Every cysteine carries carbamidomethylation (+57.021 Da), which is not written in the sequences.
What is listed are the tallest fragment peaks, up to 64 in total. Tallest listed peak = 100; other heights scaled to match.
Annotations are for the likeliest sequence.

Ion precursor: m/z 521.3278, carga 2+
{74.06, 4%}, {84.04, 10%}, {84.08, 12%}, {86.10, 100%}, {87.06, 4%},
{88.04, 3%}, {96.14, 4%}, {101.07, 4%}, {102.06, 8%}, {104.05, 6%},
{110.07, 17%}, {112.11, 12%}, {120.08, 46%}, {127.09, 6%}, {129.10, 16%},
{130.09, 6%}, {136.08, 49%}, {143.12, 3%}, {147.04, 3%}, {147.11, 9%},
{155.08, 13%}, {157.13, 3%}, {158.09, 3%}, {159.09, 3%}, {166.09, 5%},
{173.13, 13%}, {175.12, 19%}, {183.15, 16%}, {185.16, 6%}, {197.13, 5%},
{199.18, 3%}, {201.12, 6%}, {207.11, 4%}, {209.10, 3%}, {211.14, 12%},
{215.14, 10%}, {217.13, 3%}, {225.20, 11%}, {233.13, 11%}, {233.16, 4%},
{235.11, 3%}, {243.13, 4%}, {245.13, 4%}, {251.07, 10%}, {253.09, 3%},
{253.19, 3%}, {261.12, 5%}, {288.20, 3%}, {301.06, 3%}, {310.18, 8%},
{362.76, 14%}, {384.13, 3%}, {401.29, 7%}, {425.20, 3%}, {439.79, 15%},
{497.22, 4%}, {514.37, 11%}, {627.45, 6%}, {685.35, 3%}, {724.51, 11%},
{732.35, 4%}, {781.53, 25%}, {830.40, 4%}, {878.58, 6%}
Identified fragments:
imm. L/I 86.10
internal PG-CO 127.09
imm. Y 136.08
internal PG 155.08
y1-NH3 158.09
y1 175.12
internal PL-CO 183.15
internal PL 211.14
a2 233.13
b2 261.12
y2 288.20
y6(2+) 362.76
y3 401.29
y8(2+) 439.79
y4 514.37
y5 627.45
y6 724.51
y7 781.53
y8 878.58
Hits:
1. YPGPLLIIR	0.99
PTMs: none
Elemental formula: C51H84N12O11
Mass error: +2.7 ppm
Intensity explained: 52%
Backbone bonds with an ion: 8 of 8
Measured neutral mass: 1040.641 Da
Residues the ladder does not order: none

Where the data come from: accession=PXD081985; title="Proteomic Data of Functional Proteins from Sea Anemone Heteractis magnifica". Proteins of the sea anemone Heteractis magnifica tentacle and column were profiled by integrating transcriptome and shotgun proteomics to catalogue venom and functional protein families. This deposit holds tissue proteome runs; the tissues were compared descriptively. Sample details: organism: Heteractis magnifica; material: tentacle tissue. Protease for the digest: trypsin. The peptide ions were fragmented by HCD; the mass spectrometer was Q Exactive.